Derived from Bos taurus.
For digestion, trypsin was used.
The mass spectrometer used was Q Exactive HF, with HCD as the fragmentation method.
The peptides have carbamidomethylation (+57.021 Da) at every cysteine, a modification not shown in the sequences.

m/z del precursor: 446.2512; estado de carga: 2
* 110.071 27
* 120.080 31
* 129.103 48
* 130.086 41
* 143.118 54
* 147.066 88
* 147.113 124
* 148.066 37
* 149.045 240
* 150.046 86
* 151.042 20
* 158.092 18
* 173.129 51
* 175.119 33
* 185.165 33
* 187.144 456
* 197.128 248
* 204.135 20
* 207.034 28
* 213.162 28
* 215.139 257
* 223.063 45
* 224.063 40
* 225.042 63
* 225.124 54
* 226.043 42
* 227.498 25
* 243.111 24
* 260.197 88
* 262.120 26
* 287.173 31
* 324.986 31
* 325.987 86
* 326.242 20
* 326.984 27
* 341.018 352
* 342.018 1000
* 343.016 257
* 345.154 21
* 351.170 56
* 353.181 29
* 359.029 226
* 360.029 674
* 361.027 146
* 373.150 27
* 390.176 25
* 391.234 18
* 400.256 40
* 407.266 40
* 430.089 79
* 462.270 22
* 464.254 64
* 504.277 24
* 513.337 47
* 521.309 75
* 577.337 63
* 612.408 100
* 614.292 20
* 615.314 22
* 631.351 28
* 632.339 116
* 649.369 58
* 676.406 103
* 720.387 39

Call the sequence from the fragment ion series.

Since the precursor at m/z 446.2512 has charge 2+, its neutral mass is 890.488 Da.

y series from the C-terminal end, starting value H2O + H+ (19.018):
y1 147.113: +128.095 = K
y2 260.197: +113.084 = L/I
y3 407.266: +147.069 = F
y4 521.309: +114.043 = N
y5 649.369: +128.060 = Q
Whole peptide (MH+) minus the last y ion: 242.13 = possibly E + L/I, or K + N

The steps fix <242.13>QNFLK, where a mass stands for residues that they leave open. Read L as L or I.

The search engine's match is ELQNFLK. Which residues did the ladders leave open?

Gap 242.13 -> EL (242.127)
Total: 890.486 Da calculated, 890.488 Da from the precursor.

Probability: 99%
Explained peaks: immonium F = 120.08 | y1-H2O = 129.10 | y1-NH3 = 130.09 | y1 = 147.11 | a2 = 215.14 | b2-H2O = 225.12 | y2 = 260.20 | b3-H2O = 353.18 | y3 = 407.27 | y4 = 521.31 | b5-H2O = 614.29 | y5-NH3 = 632.34 | y5 = 649.37
Looks chimeric with: TLVLLM[+15.9949]GK [z=2] - y2 = 204.14 | y3 = 351.17 | y4 = 464.25 | y5 = 577.34 | y6 = 676.41